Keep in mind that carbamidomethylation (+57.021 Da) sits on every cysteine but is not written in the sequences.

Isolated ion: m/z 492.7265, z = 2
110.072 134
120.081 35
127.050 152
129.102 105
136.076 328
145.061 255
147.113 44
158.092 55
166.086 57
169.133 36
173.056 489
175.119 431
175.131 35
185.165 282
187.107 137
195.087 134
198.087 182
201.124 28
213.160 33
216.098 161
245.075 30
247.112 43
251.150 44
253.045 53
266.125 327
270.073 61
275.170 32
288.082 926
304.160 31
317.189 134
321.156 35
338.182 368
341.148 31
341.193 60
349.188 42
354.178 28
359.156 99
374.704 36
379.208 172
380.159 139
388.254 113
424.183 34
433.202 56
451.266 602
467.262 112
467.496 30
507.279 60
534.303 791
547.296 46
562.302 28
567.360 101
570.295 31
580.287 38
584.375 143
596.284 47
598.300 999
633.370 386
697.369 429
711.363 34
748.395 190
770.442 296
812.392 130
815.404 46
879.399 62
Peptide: DGDVM[Oxidation]LYR (99%)
Molecular formula: C41H65N11O15S
Calculated mass: 983.4382 Da
Matched intensity: 63%
Bond coverage: 6 of 7
Protein: tRNA (34-2'-O)-methyltransferase regulator WDR6 (WDR6, Q9NNW5)
Residues: 676-683
Protein's organism: Homo sapiens
Neutral mass: 983.438 Da
Labelled peaks: 175.12 y1, 338.18 y2, 451.27 y3, 598.30 y4, 697.37 y5, 349.19 y5^2, 812.39 y6, 173.06 b2, 288.08 b3, 158.09 y1-NH3, 321.16 y2-NH3, 534.30 y4-CH4SO, 580.29 y4-H2O, 633.37 y5-CH4SO, 317.19 y5-CH4SO^2, 748.40 y6-CH4SO, 270.07 b3-H2O, 145.06 a2, 247.11 internal-VM[Oxidation], 136.08 imm(Y)

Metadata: The origin of the sample is Homo sapiens. The digest was prepared with trypsin. Fragment ions were generated by HCD.